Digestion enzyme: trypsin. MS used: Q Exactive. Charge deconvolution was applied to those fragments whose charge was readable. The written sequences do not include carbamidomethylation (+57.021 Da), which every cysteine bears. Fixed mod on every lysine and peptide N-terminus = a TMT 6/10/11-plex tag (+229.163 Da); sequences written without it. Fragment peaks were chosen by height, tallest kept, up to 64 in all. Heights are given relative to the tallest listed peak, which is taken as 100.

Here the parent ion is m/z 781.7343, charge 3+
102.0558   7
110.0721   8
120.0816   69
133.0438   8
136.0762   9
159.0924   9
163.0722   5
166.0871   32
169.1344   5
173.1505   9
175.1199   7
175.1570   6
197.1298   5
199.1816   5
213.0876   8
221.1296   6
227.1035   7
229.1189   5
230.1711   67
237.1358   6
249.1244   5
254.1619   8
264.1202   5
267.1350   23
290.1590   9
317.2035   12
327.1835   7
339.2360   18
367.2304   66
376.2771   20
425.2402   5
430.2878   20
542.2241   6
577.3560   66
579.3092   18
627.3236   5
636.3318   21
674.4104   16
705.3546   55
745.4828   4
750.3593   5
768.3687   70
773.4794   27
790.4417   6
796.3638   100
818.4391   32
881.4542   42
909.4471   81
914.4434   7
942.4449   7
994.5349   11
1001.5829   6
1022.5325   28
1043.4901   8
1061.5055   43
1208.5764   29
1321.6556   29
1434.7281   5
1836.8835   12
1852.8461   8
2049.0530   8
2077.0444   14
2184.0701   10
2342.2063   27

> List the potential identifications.
HPDGCLLLFPRPEWETF, very high

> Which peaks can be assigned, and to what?
166.0871: y1 +F | 267.1350: y2 +T | 1061.5055: y8 | 1208.5764: y9 +F | 1321.6556: y10 +L | 367.2304: b1 +H | 579.3092: b3 +PD | 290.1590: b3++ | 636.3318: b4 +G | 796.3638: b5 +C | 909.4471: b6 +L | 1022.5325: b7 +L | 2077.0444: b15 | 249.1244: y2-H2O | 1043.4901: y8-H2O | 339.2360: a1 | 768.3687: a5 | 881.4542: a6 | 994.5349: a7 | 2049.0530: a15 | 213.0876: int PD | 227.1035: int PE | 254.1619: int PR | 542.2241: int PEWE | 102.0558: Imm-E | 110.0721: Imm-H | 120.0816: Imm-F | 133.0438: Imm-C(cam) | 159.0924: Imm-W | 230.1711: cleaved tag

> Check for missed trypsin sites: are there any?
Zero.

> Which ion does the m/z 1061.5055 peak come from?
The ion y8 accounts for m/z 1061.5055: the last 8 residues (PRPEWETF), charge 1+.

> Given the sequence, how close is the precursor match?
The mass error is +3.8 ppm, as the calculated m/z is 781.7313.